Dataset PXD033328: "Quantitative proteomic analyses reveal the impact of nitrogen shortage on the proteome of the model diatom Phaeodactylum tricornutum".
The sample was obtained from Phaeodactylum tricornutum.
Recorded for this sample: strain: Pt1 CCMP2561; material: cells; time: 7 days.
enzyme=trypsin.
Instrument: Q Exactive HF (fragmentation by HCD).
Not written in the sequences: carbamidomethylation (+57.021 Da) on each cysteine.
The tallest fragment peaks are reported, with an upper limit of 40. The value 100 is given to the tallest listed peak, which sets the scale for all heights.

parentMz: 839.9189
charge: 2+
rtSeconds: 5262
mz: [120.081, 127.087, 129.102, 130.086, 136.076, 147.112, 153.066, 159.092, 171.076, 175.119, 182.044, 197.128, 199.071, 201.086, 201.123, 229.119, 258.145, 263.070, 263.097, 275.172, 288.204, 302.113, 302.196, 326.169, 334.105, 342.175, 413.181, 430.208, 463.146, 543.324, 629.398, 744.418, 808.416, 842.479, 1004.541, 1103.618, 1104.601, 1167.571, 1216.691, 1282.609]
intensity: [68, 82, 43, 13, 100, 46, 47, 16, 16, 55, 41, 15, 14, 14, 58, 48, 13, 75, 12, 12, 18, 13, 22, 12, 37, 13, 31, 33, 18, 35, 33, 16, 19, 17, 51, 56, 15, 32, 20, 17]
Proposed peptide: DM(+15.99)AEIVYPDIVELR - 99%
Monoisotopic mass: 1677.8284 Da
Precursor error: -3.1 ppm
Explained intensity: 39%
Bonds covered: 9 of 13
Neutral mass: 1677.823 Da
Fragment ions: 136.08 (immonium Y) | 175.12 (y(1)) | 199.07 (b(2)-CH4SO) | 263.07 (b(2)) | 288.20 (y(2)) | 326.17 (internal PDI) | 334.11 (b(3)) | 463.15 (b(4)) | 629.40 (y(5)) | 744.42 (y(6)) | 1004.54 (y(8)) | 1103.62 (y(9)) | 1216.69 (y(10))